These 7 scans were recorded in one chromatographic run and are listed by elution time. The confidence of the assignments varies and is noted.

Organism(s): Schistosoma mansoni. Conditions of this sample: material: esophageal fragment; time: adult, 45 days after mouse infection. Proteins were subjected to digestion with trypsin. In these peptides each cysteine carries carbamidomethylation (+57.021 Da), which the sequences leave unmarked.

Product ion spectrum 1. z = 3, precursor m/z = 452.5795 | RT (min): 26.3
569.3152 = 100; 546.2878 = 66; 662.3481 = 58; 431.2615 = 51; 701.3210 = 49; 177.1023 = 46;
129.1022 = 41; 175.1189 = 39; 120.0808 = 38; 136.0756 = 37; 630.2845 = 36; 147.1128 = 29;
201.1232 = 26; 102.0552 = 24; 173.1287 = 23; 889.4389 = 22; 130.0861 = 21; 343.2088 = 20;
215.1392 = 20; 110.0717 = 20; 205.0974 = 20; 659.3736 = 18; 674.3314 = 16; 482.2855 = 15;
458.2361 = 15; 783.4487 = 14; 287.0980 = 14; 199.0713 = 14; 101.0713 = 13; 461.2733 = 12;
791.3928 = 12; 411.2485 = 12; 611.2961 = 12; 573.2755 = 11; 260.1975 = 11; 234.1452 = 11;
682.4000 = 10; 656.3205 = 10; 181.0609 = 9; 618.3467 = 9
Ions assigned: y1 +R 175.1189; y3 +VH 411.2485; y4 +A 482.2855; y5 +S 569.3152; y6 +I 682.4000; y7 +T 783.4487; b6 573.2755; b7 +T 674.3314; b7-H2O 656.3205; immonium Q 101.0713; immonium H 110.0717
Possible sequences:
#1 KGGAMQTISAVHR, probability 0.99
Explained intensity: 25%
Order taken from the database: K1-Q6, V11-H12

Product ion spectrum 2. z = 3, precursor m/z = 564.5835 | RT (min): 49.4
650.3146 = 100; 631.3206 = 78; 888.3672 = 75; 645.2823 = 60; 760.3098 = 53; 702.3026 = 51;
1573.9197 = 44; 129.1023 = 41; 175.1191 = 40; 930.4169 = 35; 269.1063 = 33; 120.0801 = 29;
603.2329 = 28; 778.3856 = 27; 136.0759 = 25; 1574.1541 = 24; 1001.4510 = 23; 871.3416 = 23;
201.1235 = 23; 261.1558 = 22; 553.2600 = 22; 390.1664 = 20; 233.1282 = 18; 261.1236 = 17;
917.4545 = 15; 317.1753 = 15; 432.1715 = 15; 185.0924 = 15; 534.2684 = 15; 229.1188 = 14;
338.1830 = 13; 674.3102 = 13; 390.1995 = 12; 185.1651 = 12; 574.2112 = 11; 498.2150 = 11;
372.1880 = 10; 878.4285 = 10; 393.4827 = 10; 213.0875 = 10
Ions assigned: y1 +R 175.1191; y2 +Y 338.1830; y3 +C 498.2150; y4 +F 645.2823; y5 +D 760.3098; y6 +Q 888.3672; y7 +I 1001.4510; y6-NH3 871.3416; b6-H2O 574.2112; immonium F 120.0801; immonium Y 136.0759
Possible sequences:
#1 SSDSSQVIQDFCYR, probability 0.99
Explained intensity: 33%
Order taken from the database: S1-V7
Likely co-fragmented peptide: MHYNGVLDLPYENK (3+, m/z 564.94): y2 261.1558; b2 269.1063; y3 390.1995; b3 432.1715; y4 553.2600; b5 603.2329; y5 650.3146; b6 702.3026; y7 878.4285; b8 930.4169

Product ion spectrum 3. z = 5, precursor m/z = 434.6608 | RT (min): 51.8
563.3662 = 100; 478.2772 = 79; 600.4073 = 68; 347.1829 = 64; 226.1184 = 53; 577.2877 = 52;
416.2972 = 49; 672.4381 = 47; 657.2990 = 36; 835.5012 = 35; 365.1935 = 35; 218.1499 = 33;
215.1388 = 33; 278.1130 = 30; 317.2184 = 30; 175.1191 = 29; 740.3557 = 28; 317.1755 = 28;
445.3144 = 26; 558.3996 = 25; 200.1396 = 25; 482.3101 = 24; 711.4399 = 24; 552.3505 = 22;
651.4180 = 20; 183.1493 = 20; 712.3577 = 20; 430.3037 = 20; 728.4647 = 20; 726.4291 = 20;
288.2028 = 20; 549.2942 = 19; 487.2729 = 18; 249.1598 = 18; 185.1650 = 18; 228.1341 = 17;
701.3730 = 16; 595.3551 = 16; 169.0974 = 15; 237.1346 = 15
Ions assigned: y2 +AK 218.1499; y3 +V 317.2184; y4 +K 445.3144; y5 +I 558.3996; y6 +N 672.4381; y7 +Y 835.5012; b6 595.3551; y2-H2O 200.1396
Possible sequences:
#1 ANKPAIKAAVQELYNIKVAK, probability 0.90
Explained intensity: 19%
Order taken from the database: A1-I6, K7-L13, A19-K20
Likely co-fragmented peptide: HVQLPQGILGIK (3+, m/z 434.93): b2 237.1346; b3 365.1935; y4 430.3037; b4 478.2772; y6 600.4073; y7 728.4647

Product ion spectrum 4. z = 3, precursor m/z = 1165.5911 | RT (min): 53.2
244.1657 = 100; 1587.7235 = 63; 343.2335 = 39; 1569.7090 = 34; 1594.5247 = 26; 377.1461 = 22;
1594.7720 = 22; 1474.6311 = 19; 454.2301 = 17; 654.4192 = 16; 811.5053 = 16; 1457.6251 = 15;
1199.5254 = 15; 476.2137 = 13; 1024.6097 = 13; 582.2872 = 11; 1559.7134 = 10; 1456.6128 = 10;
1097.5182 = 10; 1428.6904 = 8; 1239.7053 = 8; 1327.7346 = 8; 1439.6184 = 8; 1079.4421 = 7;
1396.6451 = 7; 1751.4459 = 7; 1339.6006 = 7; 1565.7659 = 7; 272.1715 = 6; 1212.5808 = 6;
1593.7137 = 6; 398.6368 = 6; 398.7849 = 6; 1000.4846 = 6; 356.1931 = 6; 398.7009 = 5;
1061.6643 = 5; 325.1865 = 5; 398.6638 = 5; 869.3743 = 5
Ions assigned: y2 +PK 244.1657; y3 +V 343.2335; y7 811.5053; y9 +NV 1024.6097; y11 +SQ 1239.7053; b13 1199.5254; b16 +SST 1474.6311; b17 +I 1587.7235; b16-H2O 1456.6128; b16-NH3 1457.6251; b17-H2O 1569.7090; int PLN 325.1865; int NQL 356.1931; int PLNE 454.2301; int PLNEQ 582.2872
Possible sequences:
#1 SSNSGTGVSHGLDSSTIPLNEQSSQNVNQLIVPK, probability 0.60

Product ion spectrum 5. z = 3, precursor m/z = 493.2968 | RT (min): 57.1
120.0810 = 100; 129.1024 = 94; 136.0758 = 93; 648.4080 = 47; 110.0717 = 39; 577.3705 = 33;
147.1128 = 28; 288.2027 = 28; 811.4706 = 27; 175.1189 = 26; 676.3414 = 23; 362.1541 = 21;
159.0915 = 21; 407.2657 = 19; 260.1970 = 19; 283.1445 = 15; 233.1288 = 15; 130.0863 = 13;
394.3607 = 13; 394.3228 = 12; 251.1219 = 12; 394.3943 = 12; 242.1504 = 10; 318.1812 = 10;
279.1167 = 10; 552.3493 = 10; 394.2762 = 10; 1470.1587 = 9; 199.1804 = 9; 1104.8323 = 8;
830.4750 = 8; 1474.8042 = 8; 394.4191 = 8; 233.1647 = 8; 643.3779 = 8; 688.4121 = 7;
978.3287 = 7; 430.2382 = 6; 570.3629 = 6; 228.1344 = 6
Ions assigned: y1 +K 147.1128; y2 +L 260.1970; y3 +F 407.2657; y5 +GI 577.3705; y6 +A 648.4080; y7 +Y 811.4706; b5 570.3629; b7 +PY 830.4750; y1-H2O 129.1024; y1-NH3 130.0863; b5-H2O 552.3493; int LN 228.1344; int AGI 242.1504; int GIF 318.1812; immonium F 120.0810; immonium Y 136.0758
Possible sequences:
#1 IKLNTPYAGIFLK, probability 0.99
Explained intensity: 61%
Order taken from the database: I1-T5, G9-I10

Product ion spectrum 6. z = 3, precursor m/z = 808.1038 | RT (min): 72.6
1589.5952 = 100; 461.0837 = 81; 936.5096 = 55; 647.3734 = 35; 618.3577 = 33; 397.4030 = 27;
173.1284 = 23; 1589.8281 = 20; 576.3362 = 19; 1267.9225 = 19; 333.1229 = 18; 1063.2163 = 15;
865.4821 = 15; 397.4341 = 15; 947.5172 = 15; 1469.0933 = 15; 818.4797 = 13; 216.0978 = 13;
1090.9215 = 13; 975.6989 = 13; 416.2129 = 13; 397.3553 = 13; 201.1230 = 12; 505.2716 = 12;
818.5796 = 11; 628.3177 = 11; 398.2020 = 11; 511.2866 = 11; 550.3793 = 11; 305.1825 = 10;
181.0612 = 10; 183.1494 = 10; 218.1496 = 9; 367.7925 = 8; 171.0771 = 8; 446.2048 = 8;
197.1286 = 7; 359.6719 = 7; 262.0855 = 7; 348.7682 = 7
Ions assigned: y2 +AK 218.1496; y3 +S 305.1825; y6 +ASI 576.3362; y7 +A 647.3734; y9 +FA 865.4821; y10 +A 936.5096; y20(2+) 947.5172; b2 +SL 201.1230; b4 +NT 416.2129; b4-H2O 398.2020; b5-H2O 511.2866; a2 173.1284
Possible sequences:
#1 SLNTISTNPISTSAVAFAAASISAK, probability 0.90
Explained intensity: 30%
Order taken from the database: S1-L2, N3-T4, S6-V15, F17-A18, A20-I22, A24-K25

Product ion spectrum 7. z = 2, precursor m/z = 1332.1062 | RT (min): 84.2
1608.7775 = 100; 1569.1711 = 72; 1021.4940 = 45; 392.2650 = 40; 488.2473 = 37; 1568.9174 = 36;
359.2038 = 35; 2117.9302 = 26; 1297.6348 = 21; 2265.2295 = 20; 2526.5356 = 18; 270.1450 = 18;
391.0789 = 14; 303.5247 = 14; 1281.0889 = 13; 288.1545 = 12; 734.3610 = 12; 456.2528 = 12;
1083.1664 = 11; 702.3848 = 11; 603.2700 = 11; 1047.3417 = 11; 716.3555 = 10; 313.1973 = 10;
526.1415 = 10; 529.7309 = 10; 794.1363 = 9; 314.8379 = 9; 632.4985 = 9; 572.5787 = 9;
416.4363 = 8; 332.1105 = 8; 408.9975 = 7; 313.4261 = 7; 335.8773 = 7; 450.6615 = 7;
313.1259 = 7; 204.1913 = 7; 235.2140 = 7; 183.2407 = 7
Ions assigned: y3 +PSR 359.2038; y4 +E 488.2473; y5 +D 603.2700; y6 +L 716.3555; y9 +SFA 1021.4940; y11 +YL 1297.6348; y14 +PVD 1608.7775; b3 +SSL 288.1545; b3-H2O 270.1450; int SDE 332.1105
Possible sequences:
#1 SSLYWSDESPVDYLSFALDEPSR, probability 0.90
Explained intensity: 40%
Order taken from the database: S1-L3, Y4-S9, P10-D12, Y13-L14, S15-A17, P21-R23